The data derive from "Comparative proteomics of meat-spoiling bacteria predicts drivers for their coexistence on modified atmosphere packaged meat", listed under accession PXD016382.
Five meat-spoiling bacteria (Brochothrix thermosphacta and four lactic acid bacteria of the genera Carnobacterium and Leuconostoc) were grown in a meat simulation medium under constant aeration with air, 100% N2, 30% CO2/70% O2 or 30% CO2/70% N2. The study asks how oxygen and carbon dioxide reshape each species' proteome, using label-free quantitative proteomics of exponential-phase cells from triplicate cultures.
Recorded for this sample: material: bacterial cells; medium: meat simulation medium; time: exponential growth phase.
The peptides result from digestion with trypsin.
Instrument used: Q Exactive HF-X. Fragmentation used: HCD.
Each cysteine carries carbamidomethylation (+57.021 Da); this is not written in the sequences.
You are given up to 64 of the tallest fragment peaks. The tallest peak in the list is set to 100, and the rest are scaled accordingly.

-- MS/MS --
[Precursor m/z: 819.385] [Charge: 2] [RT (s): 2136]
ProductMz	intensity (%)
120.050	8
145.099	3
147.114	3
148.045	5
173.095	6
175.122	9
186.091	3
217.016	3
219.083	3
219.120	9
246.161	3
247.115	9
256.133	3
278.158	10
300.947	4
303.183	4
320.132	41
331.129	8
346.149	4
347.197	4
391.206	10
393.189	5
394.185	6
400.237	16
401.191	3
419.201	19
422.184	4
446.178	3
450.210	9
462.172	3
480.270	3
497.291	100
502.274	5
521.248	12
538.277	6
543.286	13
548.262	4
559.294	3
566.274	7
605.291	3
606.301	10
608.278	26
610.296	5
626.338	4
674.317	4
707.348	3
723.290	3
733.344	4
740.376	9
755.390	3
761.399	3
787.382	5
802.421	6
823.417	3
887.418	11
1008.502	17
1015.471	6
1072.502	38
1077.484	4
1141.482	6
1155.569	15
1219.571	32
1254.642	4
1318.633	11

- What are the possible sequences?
  1) TAM(ox)VFGQM(ox)NEPPGAR (0.99)

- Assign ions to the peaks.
  145.099 = a2+, 173.095 = b2+, 175.122 = y1+, 186.091 = internal GQ, 219.083 = internal AM(ox), 219.120 = internal M(ox)V-CO, 246.161 = y2+, 247.115 = internal M(ox)V, 256.133 = b3-CH4SO+, 303.183 = y3+, 320.132 = b3+, 391.206 = a4+, 394.185 = internal M(ox)VF, 400.237 = y4+, 401.191 = b4-H2O+, 419.201 = b4+, 497.291 = y5+, 502.274 = b5-CH4SO+, 538.277 = a5+, 548.262 = b5-H2O+, 559.294 = b6-CH4SO+, 566.274 = b5+, 626.338 = y6+, 733.344 = y13++, 740.376 = y7+, 787.382 = prec-CH4SO++, 823.417 = y8-CH4SO+, 887.418 = y8+, 1008.502 = y10-CH4SO+, 1015.471 = y9+, 1072.502 = y10+, 1077.484 = b10-CH4SO+, 1141.482 = b10+, 1155.569 = y11-CH4SO+, 1219.571 = y11+, 1254.642 = y12-CH4SO+, 1318.633 = y12+

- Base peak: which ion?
  Assignment for m/z 497.291: y5+, i.e. the last 5 residues (PPGAR), charge 1+.

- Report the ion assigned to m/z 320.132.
  The peak at m/z 320.132 is the ion b3+, which here means the first 3 residues (TAM), charge 1+.

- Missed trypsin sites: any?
  Zero.